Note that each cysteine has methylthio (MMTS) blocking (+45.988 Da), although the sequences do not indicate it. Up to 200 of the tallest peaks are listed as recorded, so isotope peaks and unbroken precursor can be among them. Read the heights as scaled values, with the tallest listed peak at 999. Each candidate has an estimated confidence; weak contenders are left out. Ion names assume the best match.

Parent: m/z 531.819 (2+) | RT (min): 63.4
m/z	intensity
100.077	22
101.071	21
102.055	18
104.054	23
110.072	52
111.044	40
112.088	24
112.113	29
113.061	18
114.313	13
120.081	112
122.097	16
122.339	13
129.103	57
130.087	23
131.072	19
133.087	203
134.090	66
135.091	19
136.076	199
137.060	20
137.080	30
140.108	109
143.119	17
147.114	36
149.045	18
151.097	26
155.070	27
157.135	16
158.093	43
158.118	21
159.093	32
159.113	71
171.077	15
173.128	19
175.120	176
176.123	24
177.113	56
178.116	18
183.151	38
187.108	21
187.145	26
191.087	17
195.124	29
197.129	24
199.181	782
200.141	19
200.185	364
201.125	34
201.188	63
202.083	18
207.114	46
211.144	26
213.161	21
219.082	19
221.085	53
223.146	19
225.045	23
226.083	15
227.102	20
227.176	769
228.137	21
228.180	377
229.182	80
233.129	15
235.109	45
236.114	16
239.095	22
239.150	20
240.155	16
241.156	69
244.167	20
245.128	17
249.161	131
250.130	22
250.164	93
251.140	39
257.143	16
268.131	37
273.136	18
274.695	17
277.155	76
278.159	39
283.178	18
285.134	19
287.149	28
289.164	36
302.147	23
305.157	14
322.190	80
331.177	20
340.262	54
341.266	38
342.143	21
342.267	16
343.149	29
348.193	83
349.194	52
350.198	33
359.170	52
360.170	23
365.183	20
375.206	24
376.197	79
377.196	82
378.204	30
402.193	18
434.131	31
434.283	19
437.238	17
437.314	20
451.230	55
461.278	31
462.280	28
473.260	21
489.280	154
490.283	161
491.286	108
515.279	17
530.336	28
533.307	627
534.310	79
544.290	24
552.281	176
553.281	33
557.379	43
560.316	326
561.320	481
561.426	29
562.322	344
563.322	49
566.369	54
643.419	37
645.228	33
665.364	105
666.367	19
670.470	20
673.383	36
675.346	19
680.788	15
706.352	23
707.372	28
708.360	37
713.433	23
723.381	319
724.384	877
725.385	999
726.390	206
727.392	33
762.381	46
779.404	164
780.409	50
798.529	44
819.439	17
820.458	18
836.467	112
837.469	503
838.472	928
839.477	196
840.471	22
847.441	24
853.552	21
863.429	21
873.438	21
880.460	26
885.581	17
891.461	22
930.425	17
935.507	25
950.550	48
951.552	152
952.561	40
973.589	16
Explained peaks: no ion series assigned
Peptide candidates: not identified

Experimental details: Species of origin: Saccharomyces cerevisiae. The sample: material: mitochondria; method: Orbitrap Exploris 480, DDA positive mode. Proteins were proteolysed with trypsin.